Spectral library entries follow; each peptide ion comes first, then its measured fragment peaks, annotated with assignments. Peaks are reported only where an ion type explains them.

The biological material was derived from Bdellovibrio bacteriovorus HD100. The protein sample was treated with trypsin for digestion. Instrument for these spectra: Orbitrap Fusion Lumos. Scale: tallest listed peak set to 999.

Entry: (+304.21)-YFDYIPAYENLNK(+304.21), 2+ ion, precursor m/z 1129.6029
305.215:177 <intact tag>
440.283:171 <a1>
451.320:383 <y1>
468.278:499 <b1>
565.362:337 <y2>
575.248:125 <internal PAYEN>
615.348:144 <b2>
678.448:146 <y3>
688.329:79 <internal PAYENL>
730.374:987 <b3>
792.490:229 <y4>
865.443:268 <a4>
893.437:999 <b4>
921.531:121 <y5>
978.524:218 <a5>
1006.520:928 <b5>
1084.598:93 <y6>
1235.666:148 <y8-NH3>
1252.683:815 <y8>
Conf.: very high